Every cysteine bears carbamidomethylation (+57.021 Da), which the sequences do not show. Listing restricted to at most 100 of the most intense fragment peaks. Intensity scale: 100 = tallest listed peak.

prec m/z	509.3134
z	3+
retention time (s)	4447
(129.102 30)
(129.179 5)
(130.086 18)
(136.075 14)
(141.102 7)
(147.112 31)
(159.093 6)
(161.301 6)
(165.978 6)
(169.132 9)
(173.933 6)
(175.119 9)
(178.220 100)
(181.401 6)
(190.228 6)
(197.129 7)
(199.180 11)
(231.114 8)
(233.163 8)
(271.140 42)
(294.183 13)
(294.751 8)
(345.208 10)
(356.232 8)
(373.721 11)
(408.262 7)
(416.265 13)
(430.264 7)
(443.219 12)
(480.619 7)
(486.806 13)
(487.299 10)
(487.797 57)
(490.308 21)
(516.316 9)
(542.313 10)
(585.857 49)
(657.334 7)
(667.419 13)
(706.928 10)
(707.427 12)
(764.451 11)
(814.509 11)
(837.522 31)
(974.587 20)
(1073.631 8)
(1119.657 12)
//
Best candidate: LK[GG]PVHGLIFLFK - 99%
Elemental formula: C76H120N18O15; Error: +0.2 ppm; Bond coverage: 10 of 11; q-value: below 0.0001; Source protein: Ubiquitin carboxyl-terminal hydrolase isozyme L5 (UCHL5, Q9Y5K5); Protein positions: 46-57; Species: Homo sapiens; Neutral mass: 1524.918 Da; Order not fixed by the main ion series: P3-V4
What each peak is: 487.80 = y8++ | 585.86 = y10++ | 837.52 = y7+ | 147.11 = y1+ | 129.10 = y1-H2O+ | 974.59 = y8+ | 130.09 = y1-NH3+ | 294.18 = y2+ | 667.42 = y5+ | 486.81 = b8++ | 707.43 = y11++ isotope | 1119.66 = b9+ | 373.72 = b6++ | 345.21 = b5++ | 706.93 = y11++ | 356.23 = b2+ | 430.26 = b7++ | 197.13 = int. PV

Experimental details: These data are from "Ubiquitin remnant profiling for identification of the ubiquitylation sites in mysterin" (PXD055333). Source organism: Homo sapiens. The digesting enzyme was trypsin. Acquired on Orbitrap Fusion Lumos with HCD.